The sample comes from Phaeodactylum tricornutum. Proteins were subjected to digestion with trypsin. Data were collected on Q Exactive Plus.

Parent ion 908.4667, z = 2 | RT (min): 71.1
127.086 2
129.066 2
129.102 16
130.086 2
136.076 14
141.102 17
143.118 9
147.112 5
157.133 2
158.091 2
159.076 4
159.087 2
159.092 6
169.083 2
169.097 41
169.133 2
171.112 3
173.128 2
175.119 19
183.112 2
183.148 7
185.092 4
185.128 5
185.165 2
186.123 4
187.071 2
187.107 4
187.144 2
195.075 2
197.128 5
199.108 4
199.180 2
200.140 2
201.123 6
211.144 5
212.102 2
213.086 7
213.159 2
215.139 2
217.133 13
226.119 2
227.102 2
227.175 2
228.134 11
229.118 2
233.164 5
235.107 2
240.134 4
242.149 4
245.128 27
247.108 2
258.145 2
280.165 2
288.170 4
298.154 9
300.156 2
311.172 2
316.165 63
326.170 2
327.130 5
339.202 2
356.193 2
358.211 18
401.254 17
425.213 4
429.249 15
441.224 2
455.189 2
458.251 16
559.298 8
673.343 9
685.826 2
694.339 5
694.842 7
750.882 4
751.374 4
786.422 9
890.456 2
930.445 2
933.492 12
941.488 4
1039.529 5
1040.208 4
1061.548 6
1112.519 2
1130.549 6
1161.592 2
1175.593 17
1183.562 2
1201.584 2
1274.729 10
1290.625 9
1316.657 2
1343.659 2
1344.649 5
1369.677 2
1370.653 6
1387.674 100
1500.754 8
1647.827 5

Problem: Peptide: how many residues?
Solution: 15 residues in total.

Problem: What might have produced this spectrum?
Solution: APFLPDNQFLNTPWR
Estimated probability: 0.99
Other possibilities: n/a

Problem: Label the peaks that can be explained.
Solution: 141.102 = a2+ | 158.091 = y1-NH3+ | 159.092 = Imm-W | 169.097 = b2+ | 171.112 = internal-TP-CO | 175.119 = y1+ | 183.148 = internal-LP-CO | 185.092 = internal-PD-CO | 199.108 = internal-TP | 200.140 = internal-LN-CO | 211.144 = internal-LP | 213.086 = internal-PD | 217.133 = internal-PF-CO | 228.134 = internal-LN | 245.128 = internal-PF | 288.170 = a3+ | 298.154 = b3-H2O+ | 316.165 = b3+ | 326.170 = internal-LPD | 327.130 = internal-PDN | 358.211 = internal-PFL | 401.254 = a4+ | 429.249 = b4+ | 441.224 = y3-NH3+ | 455.189 = internal-PDNQ | 458.251 = y3+ | 559.298 = y4+ | 673.343 = y5+ | 685.826 = y11-NH3++ | 694.339 = y11++ | 694.842 = y11++ isotope | 750.882 = y12++ | 786.422 = y6+ | 933.492 = y7+ | 1061.548 = y8+ | 1175.593 = y9+ | 1290.625 = y10+ | 1370.653 = y11-NH3+ | 1387.674 = y11+ | 1500.754 = y12+ | 1647.827 = y13+

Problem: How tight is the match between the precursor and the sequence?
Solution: The calculated value is m/z 908.4625, and the resulting error is +4.6 ppm.

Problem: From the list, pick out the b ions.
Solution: b2, b3 and b4.

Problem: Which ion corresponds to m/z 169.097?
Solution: m/z 169.097 is labelled b2+, which refers to the first 2 residues (AP), charge 1+.

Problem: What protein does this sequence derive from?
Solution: Oxidoreductase (PTTT1_LOCUS22803, A0A8J9T391), residues 220 to 234.